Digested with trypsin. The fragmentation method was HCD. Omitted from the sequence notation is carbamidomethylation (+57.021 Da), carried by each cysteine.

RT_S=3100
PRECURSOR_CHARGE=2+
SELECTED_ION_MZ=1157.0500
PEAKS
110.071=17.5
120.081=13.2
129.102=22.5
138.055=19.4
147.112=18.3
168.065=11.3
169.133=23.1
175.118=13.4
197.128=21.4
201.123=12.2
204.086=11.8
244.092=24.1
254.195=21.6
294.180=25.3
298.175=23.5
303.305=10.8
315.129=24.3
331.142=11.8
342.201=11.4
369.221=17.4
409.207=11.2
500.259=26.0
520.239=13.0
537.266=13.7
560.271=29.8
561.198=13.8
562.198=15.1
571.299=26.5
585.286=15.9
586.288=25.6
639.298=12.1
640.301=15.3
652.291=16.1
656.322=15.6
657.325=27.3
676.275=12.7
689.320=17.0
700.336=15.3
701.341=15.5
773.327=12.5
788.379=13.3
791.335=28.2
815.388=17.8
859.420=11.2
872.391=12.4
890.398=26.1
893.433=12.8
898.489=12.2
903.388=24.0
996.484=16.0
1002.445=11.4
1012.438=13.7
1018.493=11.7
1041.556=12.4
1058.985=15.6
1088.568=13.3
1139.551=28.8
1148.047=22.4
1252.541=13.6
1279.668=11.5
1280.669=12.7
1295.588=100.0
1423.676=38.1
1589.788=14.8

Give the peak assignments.
147.112 y(1) +K; 294.180 y(2) +F; 409.207 y(3) +D; 537.266 y(4) +Q; 652.291 y(5) +D; 1012.438 y(8) +TCV; 1295.588 y(11) +PSV; 1423.676 y(12) +K; 1058.985 y(18)^2; 197.128 b(2) +PV; 298.175 b(3) +T; 560.271 b(5) +FD; 791.335 b(7) +CA; 890.398 b(8) +V; 1018.493 b(9) +K; 129.102 y(1)-H2O; 520.239 y(4)-NH3; 639.298 y(11)-H2O^2; 773.327 b(7)-H2O; 872.391 b(8)-H2O; 169.133 a(2); 1148.047 parent-H2O^2; 201.123 internal-VT; 244.092 internal-DQ; 331.142 internal-CAV; 120.081 immonium F

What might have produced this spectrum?
PVTFDCAVKPSVTCVDQDFK
Conf.: very likely

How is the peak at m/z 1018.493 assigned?
The ion b(9) gives the peak at m/z 1018.493; it corresponds to the first 9 residues (PVTFDCAVK), charge 1+.

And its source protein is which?
TM2 domain-containing protein 3 (TM2D3, Q9BRN9), residues 95 to 114.

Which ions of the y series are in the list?
y1, y2, y3, y4, y5, y8, y11, y12 and y18.